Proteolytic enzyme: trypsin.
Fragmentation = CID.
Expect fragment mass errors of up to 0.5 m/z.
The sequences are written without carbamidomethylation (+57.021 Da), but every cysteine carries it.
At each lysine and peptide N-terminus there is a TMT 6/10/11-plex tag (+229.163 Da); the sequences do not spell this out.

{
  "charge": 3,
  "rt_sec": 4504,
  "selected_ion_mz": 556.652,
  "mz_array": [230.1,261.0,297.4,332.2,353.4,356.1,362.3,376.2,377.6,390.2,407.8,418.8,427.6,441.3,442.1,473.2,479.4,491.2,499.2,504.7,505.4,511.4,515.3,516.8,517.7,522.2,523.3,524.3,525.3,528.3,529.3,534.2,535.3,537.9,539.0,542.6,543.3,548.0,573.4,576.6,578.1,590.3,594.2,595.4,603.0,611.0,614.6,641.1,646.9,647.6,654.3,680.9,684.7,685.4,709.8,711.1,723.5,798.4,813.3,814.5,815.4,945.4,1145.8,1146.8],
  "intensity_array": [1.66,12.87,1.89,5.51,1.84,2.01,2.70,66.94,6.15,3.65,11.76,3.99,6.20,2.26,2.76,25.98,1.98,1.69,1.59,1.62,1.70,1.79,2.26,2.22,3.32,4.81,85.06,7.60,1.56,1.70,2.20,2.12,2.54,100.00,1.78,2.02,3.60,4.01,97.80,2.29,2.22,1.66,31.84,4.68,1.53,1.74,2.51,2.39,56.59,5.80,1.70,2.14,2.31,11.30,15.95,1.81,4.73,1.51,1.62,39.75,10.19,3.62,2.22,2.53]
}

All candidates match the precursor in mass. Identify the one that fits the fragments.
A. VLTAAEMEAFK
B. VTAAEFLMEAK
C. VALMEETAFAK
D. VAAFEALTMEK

A = VLTAAEMEAFK. The matched b and y ions number 14 for A, 2 for B, 4 for C and 3 for D.

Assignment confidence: 99%
Labelled peaks: 376.2 = y1 | 523.3 = y2 | 594.2 = y3 | 723.5 = y4 | 362.3 = y4^2+ | 427.6 = y5^2+ | 543.3 = b3 | 685.4 = b5 | 814.5 = b6 | 407.8 = b6^2+ | 945.4 = b7 | 473.2 = b7^2+ | 537.9 = b8^2+ | 573.4 = b9^2+ | 646.9 = b10^2+ | 418.8 = y5-H2O^2+ | 515.3 = a3 | 524.3 = y2 isotope | 595.4 = y3 isotope | 815.4 = b6 isotope